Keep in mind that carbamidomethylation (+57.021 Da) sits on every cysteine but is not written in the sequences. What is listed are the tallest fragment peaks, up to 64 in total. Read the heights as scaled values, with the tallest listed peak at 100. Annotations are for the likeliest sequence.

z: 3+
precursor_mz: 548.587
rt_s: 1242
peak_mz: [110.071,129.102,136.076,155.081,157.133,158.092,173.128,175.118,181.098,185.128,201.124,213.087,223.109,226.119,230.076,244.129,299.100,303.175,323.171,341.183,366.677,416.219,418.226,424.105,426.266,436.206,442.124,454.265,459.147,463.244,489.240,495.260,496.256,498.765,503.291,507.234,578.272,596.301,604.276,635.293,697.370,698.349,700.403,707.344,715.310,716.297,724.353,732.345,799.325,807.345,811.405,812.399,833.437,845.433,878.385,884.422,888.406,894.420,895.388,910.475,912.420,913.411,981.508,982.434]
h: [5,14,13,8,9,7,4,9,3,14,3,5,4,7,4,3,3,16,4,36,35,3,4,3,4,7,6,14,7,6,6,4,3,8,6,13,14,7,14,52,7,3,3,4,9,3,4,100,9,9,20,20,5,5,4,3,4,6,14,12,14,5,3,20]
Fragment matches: y1 175.118, y3 436.206, y4 507.234, y5 578.272, y6 635.293, y7 732.345, y7(2+) 366.677, y8 845.433, b3 230.076, b5 459.147, b8 799.325, b9 912.420, y1-NH3 158.092, y7-NH3 715.310, b5-NH3 442.124, b9-NH3 895.388, internal-PG 155.081, internal-DP 213.087, internal-PGA 226.119, internal-DK 244.129, internal-PDK 341.183, internal-PDKI 454.265
ID: GGDNDPDKIPGAACTR (confidence 0.99)
Mods: only the fixed ones; Molecular formula: C65H106N22O26S; Theoretical neutral mass: 1642.7369 Da; Bond coverage: 9 of 15; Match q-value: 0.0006; Precursor neutral mass: 1642.739 Da

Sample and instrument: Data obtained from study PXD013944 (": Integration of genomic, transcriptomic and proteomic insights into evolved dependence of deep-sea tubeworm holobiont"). Sample details: organism: Paraescarpia echinospica with endosymbiont; material: trophosome; setting: deep-sea cold seep. The peptides come from proteins digested with trypsin. Spectra from LTQ Orbitrap.